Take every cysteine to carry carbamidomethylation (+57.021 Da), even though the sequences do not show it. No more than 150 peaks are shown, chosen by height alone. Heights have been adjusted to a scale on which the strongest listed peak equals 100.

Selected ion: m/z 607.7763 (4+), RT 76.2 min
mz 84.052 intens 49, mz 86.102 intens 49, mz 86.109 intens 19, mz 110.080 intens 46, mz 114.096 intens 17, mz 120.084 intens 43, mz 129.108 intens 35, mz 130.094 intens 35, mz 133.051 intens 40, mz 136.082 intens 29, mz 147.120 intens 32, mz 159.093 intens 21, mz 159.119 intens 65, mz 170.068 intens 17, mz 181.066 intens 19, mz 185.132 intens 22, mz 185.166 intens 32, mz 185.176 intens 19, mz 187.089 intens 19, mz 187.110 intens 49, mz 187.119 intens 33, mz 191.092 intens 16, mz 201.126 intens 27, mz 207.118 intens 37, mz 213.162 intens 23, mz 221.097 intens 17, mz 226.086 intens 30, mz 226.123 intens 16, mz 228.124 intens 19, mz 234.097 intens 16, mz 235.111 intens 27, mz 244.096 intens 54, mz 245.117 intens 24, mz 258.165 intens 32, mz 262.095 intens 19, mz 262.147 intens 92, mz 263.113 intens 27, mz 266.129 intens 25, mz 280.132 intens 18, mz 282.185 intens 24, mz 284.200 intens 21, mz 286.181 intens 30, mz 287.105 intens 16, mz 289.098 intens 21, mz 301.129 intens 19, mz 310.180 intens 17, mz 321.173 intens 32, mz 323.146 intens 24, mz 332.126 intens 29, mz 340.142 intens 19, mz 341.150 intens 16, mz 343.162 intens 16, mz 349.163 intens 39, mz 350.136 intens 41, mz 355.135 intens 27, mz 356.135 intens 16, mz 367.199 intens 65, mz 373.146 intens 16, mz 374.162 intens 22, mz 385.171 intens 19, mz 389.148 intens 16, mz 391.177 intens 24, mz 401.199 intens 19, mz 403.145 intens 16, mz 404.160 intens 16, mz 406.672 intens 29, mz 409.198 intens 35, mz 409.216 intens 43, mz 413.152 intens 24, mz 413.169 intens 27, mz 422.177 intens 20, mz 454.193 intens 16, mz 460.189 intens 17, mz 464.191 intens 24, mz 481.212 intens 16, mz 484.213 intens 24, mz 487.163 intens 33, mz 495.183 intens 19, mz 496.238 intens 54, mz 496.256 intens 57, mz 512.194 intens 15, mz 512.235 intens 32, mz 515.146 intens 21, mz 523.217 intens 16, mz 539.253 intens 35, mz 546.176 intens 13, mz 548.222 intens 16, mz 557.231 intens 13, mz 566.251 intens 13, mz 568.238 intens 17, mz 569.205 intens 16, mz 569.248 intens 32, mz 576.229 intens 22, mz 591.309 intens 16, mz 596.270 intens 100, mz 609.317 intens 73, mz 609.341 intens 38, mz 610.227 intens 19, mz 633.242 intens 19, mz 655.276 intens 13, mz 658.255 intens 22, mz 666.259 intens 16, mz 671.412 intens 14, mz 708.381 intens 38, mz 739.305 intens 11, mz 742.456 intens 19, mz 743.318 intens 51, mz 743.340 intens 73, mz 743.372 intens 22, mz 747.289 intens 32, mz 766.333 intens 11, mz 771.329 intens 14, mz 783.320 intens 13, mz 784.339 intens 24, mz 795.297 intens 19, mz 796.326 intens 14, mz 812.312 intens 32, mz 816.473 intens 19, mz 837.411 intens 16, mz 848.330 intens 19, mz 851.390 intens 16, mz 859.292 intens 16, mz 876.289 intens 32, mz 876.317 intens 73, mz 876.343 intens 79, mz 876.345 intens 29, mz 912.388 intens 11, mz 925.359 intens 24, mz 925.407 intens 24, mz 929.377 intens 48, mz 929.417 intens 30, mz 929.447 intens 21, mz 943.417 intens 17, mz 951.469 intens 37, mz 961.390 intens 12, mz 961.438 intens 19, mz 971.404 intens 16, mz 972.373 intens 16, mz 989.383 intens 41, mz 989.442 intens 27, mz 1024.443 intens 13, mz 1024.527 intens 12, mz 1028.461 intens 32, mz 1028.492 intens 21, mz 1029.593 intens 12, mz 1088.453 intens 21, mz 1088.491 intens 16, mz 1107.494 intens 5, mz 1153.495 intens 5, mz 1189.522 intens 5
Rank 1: M[Oxidation]AGHYGNELVTCQNEVLSFDK
ID confidence: 0.99
Alternative assignments: nothing close
Share of listed intensity explained: 21%
Bond coverage: 14 of 20
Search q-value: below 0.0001
Organism: Helicobacter pylori
Observed mass: 2427.076 Da
Peak annotations:
* 262.147 = y2
* 876.343 = b8
* 496.238 = y4
* 409.216 = y3
* 349.163 = b4-CH4SO
* 708.381 = y6
* 951.469 = y8
* 747.289 = b7
* 569.248 = b6-CH4SO
* 989.442 = b9
* 245.117 = y2-NH3
* 413.152 = b4
* 925.407 = b9-CH4SO
* 576.229 = b5
* 374.162 = b7(2+)
* 1088.453 = b10
* 848.330 = a8
* 385.171 = a4
* 633.242 = b6
* 971.404 = b9-H2O
* 972.373 = b9-NH3
* 191.092 = a2
* 548.222 = a5
* 591.309 = y5-H2O
* 666.259 = b12-H2O(2+)
* 837.411 = y7
* 859.292 = b8-NH3
* 796.326 = b14(2+)
* 739.305 = b13(2+)
* 1189.522 = b11

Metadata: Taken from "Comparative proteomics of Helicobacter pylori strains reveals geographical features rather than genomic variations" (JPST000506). Sample details: organism: Helicobacter pylori. Enzyme used for proteolysis: trypsin.